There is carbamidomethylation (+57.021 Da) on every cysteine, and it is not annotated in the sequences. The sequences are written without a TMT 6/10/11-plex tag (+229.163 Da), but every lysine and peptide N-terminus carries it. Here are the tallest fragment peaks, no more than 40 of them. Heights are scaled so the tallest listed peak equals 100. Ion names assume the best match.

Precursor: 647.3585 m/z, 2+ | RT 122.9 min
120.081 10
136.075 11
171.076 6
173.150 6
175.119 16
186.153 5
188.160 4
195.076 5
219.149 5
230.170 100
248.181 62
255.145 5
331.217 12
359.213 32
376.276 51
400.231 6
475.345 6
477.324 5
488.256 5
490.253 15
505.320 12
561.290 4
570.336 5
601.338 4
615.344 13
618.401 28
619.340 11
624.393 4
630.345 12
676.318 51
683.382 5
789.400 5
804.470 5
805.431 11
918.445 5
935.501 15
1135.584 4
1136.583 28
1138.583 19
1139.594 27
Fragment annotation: 376.28 (y1+) | 505.32 (y2+) | 618.40 (y3+) | 804.47 (y5+) | 935.50 (y6+) | 359.21 (b1+) | 490.25 (b2+) | 561.29 (b3+) | 676.32 (b4+) | 789.40 (b5+) | 918.45 (b6+) | 331.22 (a1+) | 230.17 (intact tag)
Proposed sequence: EMADLEK (confidence 98%)
PTMs: only the fixed ones; Elemental formula: C50[13C]8H98N10[15N]2O18S; Mass error: -2.1 ppm; Explained intensity: 52%; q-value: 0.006; Protein match: COMM domain-containing protein 5 (COMMD5, Q9GZQ3); Position in protein: 210-216; Precursor neutral mass: 1292.702 Da; Stretches of unproven order: none

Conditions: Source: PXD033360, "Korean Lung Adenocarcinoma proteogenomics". The sample was taken from Homo sapiens. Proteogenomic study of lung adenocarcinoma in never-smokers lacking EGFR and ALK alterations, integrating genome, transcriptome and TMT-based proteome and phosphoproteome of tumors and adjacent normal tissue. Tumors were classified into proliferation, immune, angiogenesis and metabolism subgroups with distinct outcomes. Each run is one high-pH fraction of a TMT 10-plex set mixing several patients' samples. Recorded for this sample: material: lung tissue; clinical group: never-smoker lung adenocarcinoma without EGFR or ALK alteration; extract: tryptic peptides, high-pH reversed-phase fraction, global proteome; fraction: 24. Cleavage enzyme: trypsin. The spectra come from Q Exactive, and fragmentation was by HCD.